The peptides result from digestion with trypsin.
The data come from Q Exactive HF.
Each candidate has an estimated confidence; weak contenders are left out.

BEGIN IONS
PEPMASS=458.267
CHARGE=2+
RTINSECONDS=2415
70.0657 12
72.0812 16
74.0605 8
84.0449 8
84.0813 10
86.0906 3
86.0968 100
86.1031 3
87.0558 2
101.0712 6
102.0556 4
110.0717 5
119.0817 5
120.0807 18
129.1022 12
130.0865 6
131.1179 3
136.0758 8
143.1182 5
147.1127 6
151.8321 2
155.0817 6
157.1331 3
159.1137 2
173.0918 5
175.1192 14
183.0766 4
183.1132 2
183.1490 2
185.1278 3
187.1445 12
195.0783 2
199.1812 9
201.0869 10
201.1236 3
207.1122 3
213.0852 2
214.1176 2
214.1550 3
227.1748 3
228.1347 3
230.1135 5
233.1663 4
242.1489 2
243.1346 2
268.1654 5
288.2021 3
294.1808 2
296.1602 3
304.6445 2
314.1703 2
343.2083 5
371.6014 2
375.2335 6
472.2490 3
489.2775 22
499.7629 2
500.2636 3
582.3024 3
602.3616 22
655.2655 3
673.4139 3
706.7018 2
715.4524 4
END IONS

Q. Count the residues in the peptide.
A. Residues: 8.

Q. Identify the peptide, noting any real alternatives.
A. {"EAILNSIR": "99%"}

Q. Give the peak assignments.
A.
84.0449  Imm-E-H2O
86.0968  Imm-L/I
87.0558  Imm-N
102.0556  a(1)+
157.1331  AI-CO internal
173.0918  a(2)+
175.1192  y(1)+
183.0766  b(2)-H2O+
183.1132  SI-H2O internal
185.1278  AI internal
199.1812  IL-CO internal
201.0869  b(2)+
201.1236  SI internal
227.1748  IL internal
228.1347  LN internal
288.2021  y(2)+
296.1602  b(3)-H2O+
314.1703  b(3)+
375.2335  y(3)+
472.2490  y(4)-NH3+
489.2775  y(4)+
602.3616  y(5)+
715.4524  y(6)+

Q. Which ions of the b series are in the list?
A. b2 and b3.

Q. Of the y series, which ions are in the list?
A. y1, y2, y3, y4, y5 and y6.

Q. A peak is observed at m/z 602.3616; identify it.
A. m/z 602.3616 is y(5)+: the last 5 residues (LNSIR), charge 1+.

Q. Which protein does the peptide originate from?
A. Ribosome-releasing factor 2, mitochondrial (GFM2, A6QNM2), residues 566 to 573.